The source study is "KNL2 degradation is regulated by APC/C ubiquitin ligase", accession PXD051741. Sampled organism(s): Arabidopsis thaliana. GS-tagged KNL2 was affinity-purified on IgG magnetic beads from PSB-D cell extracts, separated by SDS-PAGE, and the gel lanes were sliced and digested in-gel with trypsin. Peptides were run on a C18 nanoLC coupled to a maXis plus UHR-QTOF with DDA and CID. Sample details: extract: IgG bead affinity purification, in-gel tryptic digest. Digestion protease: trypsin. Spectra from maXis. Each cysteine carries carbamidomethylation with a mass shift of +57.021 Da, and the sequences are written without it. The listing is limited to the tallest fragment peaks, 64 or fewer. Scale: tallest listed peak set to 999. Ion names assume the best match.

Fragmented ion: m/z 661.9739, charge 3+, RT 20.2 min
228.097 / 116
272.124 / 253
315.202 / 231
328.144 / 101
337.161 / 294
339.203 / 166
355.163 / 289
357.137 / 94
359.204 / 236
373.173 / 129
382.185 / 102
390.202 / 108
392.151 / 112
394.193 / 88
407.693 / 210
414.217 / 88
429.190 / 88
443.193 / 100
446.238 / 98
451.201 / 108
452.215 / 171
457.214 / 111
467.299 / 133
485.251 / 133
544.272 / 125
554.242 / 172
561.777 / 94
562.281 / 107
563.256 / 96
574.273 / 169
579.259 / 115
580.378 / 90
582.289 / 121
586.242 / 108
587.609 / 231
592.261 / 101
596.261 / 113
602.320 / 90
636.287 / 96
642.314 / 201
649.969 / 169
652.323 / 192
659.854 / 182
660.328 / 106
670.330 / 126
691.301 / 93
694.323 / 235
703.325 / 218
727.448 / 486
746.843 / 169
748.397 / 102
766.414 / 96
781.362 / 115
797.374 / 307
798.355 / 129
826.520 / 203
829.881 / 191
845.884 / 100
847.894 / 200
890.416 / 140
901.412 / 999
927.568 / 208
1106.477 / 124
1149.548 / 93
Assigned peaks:
359.204,y3 +PSR
446.238,y4 +S
670.330,y6 +SH
407.693,y8^2+ +GS
901.412,y9 +S
451.201,y9^2+
574.273,y11^2+ +FV
703.325,y14^2+ +GSN
746.843,y15^2+ +S
797.374,y16^2+ +T
847.894,y17^2+ +T
579.259,b6
636.287,b7 +G
652.323,y6-H2O
694.323,y14-H2O^2+
272.124,b3-H2O
373.173,b4-H2O
Top hit: STTTTSGSNFVSGSSHSPSR
Confidence: very strong, 99%
Lower-ranked matches: none in contention
Mods: none | Calculated monoisotopic mass: 1982.8930 Da | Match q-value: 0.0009 | Precursor neutral mass: 1982.900 Da | Stretches of unproven order: S1-T3, S8-N9, F10-V11, G13-S14, S15-H16, P18-R20